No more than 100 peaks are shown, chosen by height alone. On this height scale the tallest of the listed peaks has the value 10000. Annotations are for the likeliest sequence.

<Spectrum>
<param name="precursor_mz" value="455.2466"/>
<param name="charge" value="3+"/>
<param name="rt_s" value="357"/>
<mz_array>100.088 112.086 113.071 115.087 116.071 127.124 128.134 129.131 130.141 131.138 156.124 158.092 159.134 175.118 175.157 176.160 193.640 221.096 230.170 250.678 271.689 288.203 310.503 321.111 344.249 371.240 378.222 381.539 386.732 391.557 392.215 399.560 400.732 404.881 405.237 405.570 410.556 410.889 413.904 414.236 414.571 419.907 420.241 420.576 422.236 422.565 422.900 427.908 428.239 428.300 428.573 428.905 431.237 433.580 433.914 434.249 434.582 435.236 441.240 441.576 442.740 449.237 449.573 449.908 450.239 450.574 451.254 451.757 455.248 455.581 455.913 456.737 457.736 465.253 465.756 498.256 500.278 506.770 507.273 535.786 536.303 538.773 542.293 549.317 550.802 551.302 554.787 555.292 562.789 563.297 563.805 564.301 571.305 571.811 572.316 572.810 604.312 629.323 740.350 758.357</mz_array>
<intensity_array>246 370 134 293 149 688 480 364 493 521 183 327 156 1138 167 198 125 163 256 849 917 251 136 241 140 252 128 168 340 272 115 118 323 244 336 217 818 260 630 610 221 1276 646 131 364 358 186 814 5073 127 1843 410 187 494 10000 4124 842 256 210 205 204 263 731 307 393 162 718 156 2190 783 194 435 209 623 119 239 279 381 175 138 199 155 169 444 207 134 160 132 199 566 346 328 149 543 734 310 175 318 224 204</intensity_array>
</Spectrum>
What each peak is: 112.09 = Imm-R-NH3; 127.12 = reporter; 128.13 = reporter; 129.13 = reporter; 130.14 = reporter; 131.14 = reporter; 158.09 = y1-NH3; 175.12 = y1; 193.64 = b1 2+; 230.17 = whole tag; 271.69 = b2 2+; 288.20 = y2; 371.24 = y3-CH4SO; 392.22 = b4-NH3 2+; 400.73 = b4 2+; 433.91 = p-CH4SO 3+; 434.25 = p-CH4SO 3+ isotope; 434.58 = p-CH4SO 3+ 2nd isotope; 435.24 = y3; 449.57 = p-NH3 3+; 449.91 = p-NH3 3+ isotope; 450.24 = p-NH3 3+ 2nd isotope; 450.57 = p-NH3 3+ 3rd isotope; 455.25 = p 3+; 455.58 = p 3+ isotope; 455.91 = p 3+ 2nd isotope; 465.25 = b5 2+; 465.76 = b5 2+ isotope; 500.28 = y4-CH4SO; 538.77 = b6 2+; 629.32 = y5-CH4SO
Peptide call: (+229.16)-RREEEM(+15.99)LR
Chance of being right: 0.90
Competing matches: n/a
Chemical formula: C52[13C]4H99N18[15N]O18S | Monoisotopic mass: 1362.7241 Da | Precursor error: -4.5 ppm | Matched intensity: 50% | Backbone bonds with an ion: 6 of 7 | Protein: Paraspeckle component 1 (PSPC1, Q5ZK88) | Position in protein: 357-364 | Organism: Gallus gallus | Measured neutral mass: 1362.718 Da | Residues whose order the peaks leave open: none

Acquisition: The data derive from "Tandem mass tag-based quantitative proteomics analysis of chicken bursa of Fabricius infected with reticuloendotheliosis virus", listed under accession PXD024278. Organism(s): Gallus gallus. Enzymatic digestion was performed using trypsin. Fragment spectra were generated by HCD and measured on Q Exactive Plus.